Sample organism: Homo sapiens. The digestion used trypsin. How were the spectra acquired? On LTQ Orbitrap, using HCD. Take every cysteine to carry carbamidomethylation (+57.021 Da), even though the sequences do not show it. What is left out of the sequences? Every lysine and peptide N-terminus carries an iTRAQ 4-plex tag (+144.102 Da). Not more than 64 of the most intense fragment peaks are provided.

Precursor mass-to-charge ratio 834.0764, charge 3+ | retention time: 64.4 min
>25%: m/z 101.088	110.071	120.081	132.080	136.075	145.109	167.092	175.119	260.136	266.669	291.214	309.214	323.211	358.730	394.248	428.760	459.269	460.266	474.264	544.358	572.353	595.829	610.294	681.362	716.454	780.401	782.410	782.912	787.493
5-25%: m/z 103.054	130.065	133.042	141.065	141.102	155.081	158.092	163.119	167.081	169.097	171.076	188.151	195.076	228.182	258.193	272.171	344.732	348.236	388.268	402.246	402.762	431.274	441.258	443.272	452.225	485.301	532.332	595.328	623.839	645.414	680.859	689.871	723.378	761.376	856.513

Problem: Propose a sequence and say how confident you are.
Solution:
1) DKLAACLEGNCAEGLGTNYR (prob. 0.99)

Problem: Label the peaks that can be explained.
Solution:
133.042  immonium C(cam)
136.075  immonium Y
145.109  whole tag
158.092  y1-NH3
175.119  y1
260.136  b1
266.669  b2²⁺
323.211  b3²⁺
358.730  b4²⁺
394.248  b5²⁺
452.225  y3
474.264  b6²⁺
532.332  b2
595.328  b8²⁺
595.829  b8²⁺ 13C
610.294  y5
623.839  b9²⁺
645.414  b3
680.859  b10²⁺
681.362  b10²⁺ 13C
716.454  b4
723.378  y6
780.401  y7
787.493  b5